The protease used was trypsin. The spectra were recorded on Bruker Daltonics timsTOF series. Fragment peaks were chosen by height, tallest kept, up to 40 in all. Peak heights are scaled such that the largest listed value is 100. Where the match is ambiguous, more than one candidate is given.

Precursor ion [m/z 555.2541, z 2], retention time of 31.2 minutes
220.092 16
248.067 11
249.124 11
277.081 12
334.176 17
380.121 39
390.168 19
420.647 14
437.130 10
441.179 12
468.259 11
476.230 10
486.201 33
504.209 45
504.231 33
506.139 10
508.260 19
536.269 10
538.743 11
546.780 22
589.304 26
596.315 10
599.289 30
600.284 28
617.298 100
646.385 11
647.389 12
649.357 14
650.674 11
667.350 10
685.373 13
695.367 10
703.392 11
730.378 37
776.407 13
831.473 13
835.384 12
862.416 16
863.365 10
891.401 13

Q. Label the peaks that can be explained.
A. 220.092 -> y2, 248.067 -> internal C(+57.02)S, 277.081 -> b2, 380.121 -> y3, 390.168 -> b3, 486.201 -> b4-H2O, 504.209 -> b4, 589.304 -> a5, 599.289 -> b5-H2O, 617.298 -> b5, 730.378 -> b6

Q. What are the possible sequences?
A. EM(+15.99)LNLLC(+57.02)SN (99%)

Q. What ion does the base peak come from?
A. The ion b5 accounts for m/z 617.298: the first 5 residues (EMLNL), charge 1+.

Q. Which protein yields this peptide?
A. Gastric triacylglycerol lipase (LIPF, P07098, Homo sapiens), residues 249 to 257.

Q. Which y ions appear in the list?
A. y2 and y3.

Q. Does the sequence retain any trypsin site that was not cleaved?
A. No missed sites.